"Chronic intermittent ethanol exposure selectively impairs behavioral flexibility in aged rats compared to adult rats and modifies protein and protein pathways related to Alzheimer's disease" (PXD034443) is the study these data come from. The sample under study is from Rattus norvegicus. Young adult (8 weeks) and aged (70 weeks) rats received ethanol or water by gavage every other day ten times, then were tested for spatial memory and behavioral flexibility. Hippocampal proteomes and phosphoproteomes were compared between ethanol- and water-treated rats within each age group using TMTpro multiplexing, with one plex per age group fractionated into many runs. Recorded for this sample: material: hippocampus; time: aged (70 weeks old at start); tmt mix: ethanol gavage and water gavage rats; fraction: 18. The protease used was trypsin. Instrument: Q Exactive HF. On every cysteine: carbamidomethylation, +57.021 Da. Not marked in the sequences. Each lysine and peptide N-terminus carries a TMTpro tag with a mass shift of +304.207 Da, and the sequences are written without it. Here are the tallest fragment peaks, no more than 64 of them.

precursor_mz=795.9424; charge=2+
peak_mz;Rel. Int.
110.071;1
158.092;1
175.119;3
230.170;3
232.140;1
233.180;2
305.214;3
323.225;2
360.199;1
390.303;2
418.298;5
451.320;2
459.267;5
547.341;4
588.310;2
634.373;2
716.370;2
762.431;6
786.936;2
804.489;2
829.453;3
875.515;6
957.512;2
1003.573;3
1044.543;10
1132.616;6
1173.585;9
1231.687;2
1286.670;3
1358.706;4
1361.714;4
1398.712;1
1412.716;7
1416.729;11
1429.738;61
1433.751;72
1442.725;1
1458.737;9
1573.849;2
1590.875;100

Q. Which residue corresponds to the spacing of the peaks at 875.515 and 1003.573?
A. They sit 128.058 apart, and that matches glutamine (Q) (residue mass 128.059).

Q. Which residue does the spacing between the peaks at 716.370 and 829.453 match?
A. Gap 113.083: leucine or isoleucine (L/I), residue mass 113.084.

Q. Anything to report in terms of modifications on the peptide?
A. Modifications to report: none.

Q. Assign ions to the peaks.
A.
y1	175.119
y2	232.140
y3	360.199
y4	459.267
y5	588.310
y6	716.370
y7	829.453
y8	957.512
y9	1044.543
y10	1173.585
b1	418.298
b2	547.341
b3	634.373
b4	762.431
b5	875.515
b6	1003.573
b7	1132.616
b8	1231.687
y1-17	158.092
a1	390.303
parent-18^2	786.936
parent	1590.875
tag ion	305.214

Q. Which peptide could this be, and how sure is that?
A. LESQLQEVQGR
ID confidence: 0.99

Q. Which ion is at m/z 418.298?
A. The m/z 418.298 peak is b1, meaning the first residue (L), charge 1+.

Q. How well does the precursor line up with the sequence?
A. Calculated m/z: 795.9422; error: +0.3 ppm.